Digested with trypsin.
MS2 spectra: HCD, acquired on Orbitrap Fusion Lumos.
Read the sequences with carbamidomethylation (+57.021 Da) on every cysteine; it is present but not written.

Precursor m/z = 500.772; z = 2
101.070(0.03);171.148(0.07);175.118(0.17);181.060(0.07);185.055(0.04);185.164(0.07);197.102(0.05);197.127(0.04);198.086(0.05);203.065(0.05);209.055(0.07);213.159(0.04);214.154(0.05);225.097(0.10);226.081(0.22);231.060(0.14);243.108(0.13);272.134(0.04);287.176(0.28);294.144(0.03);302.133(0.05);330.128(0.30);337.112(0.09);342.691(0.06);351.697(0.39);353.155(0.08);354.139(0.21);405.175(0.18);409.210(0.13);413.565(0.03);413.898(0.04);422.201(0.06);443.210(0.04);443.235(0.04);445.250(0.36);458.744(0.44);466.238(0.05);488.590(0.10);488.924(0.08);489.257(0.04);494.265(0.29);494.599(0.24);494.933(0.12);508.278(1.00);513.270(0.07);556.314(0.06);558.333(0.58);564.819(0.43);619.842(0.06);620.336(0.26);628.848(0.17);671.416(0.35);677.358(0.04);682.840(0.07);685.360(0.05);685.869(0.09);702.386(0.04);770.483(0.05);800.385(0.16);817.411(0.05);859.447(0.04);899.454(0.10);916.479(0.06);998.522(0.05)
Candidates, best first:
#1 DDVIIGVNR, near certain, 99%
Calculated monoisotopic mass: 999.5349 Da
Explained intensity: 24%
Bonds covered: 5 of 8
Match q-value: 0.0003
Residues whose order the peaks leave open: G6-N8
Fragment annotation:
y1 +R 175.118
y4 +GVN 445.250
y5 +I 558.333
y6 +I 671.416
y7 +V 770.483
b2 +DD 231.060
b3 +V 330.128
b4 +I 443.210
y2-NH3 272.134
a2 203.065
a3 302.133